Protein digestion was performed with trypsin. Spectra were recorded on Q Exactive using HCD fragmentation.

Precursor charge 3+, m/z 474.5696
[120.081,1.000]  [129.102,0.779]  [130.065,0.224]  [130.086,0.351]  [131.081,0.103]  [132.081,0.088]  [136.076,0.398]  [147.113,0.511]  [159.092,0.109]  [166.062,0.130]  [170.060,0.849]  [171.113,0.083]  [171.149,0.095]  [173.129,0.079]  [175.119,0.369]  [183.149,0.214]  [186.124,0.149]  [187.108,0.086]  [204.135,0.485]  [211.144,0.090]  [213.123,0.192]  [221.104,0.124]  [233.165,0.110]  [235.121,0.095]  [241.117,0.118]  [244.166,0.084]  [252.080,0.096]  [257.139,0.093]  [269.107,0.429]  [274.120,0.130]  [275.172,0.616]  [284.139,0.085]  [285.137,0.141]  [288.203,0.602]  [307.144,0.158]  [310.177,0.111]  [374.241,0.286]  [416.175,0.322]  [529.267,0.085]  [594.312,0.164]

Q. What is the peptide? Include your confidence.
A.
1. MHFLGSEM[+15.9949]VVAGK	high, 99%

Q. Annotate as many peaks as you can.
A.
- Imm-F, 120.081
- y1-H2O+, 129.102
- y3+, 275.172
- y1+, 147.113
- y2+, 204.135
- b2+, 269.107
- y1-NH3+, 130.086
- b3+, 416.175
- y4+, 374.241
- y2-H2O+, 186.124
- internal HF, 285.137
- internal HF-CO, 257.139
- y2-NH3+, 187.108
- internal LG, 171.113

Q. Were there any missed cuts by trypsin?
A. None were missed.

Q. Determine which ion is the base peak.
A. m/z 120.081 is due to Imm-F, that is, the immonium ion of phenylalanine.

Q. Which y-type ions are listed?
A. y1, y2, y3 and y4.